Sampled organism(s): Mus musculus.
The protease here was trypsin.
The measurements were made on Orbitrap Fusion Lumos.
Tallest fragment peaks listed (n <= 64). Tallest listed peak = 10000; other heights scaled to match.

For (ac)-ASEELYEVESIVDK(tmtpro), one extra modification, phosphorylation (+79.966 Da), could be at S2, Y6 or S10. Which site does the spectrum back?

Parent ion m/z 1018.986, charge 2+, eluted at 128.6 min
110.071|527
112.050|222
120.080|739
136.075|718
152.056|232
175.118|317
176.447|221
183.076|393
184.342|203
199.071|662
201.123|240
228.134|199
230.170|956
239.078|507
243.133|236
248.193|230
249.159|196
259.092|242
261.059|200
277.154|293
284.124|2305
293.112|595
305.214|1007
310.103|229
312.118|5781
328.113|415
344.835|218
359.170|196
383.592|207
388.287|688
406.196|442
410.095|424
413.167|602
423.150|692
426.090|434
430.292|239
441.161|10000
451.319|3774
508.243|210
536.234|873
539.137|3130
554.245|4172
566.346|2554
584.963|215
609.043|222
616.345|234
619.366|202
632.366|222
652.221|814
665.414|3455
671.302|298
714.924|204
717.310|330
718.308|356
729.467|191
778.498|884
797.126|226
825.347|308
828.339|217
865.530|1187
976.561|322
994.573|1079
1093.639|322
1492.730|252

Position of the modification: S2. Written out: (ac)-AS(ph)EELYEVESIVDK(tmtpro). Supporting ion data: b3 at 410.095, b4 at 539.137 and b5 at 652.221. Fit: S2, not Y6. Looking at b4 at 539.137, y5 at 865.530 and y6 at 994.573, the match is with S2, not with S10.

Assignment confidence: 99%
Peaks accounted for: {"441.161": "b4-H3PO4", "312.118": "b3-H3PO4", "554.245": "b5-H3PO4", "451.319": "y1", "665.414": "y3", "539.137": "b4", "566.346": "y2", "865.530": "y5", "994.573": "y6", "305.214": "intact tag", "778.498": "y4", "652.221": "b5", "136.075": "Imm-Y", "293.112": "internal YE", "406.196": "internal ELY", "426.090": "internal S(ph)EE", "410.095": "b3", "183.076": "b2-H3PO4", "717.310": "b6-H3PO4", "1093.639": "y7", "976.561": "y6-H2O", "277.154": "internal LY", "259.092": "internal EE", "201.123": "internal SI", "243.133": "internal EL", "249.159": "internal LY-CO"}